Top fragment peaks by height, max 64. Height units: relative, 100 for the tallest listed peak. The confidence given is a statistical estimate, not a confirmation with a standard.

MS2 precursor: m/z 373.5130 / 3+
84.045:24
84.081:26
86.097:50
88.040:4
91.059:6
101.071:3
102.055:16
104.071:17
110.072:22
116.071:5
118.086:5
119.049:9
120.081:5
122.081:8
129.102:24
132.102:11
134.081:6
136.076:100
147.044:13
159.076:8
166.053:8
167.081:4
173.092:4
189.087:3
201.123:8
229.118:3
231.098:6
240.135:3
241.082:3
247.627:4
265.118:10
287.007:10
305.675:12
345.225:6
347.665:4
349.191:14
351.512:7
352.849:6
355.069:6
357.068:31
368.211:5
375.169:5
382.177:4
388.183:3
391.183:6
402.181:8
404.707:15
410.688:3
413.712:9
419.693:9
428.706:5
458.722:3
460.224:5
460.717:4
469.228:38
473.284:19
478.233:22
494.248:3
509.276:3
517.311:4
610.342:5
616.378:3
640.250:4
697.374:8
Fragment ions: imm Y = 136.076 | y8-18^2 = 469.228 | imm E-18 = 84.045 | imm H = 110.072 | y8^2 = 478.233 | y4 = 473.284 | imm E = 102.055 | y7-18^2 = 404.707 | y6^2 = 349.191 | y5^2 = 305.675 | a2 = 265.118 | y7^2 = 413.712 | y6 = 697.374 | y3 = 345.225 | y5 = 610.342 | y1 = 118.086 | imm Q = 101.071
Suggested sequence: YEESHQRAV 99%
Molecular formula: C47H71N15O17 | Calculated mass: 1117.5152 Da | Error: +1.7 ppm | Protein match: E3 ubiquitin-protein ligase TTC3 (TTC3, P53804) | Taxon: Homo sapiens | Residues the ladder does not order: R7-A8

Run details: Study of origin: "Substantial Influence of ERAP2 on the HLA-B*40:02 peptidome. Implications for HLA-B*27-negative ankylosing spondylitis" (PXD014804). The sample under study is from Homo sapiens. Digestion: none; peptides measured without protease treatment. Instrument: Q Exactive; fragmentation: HCD.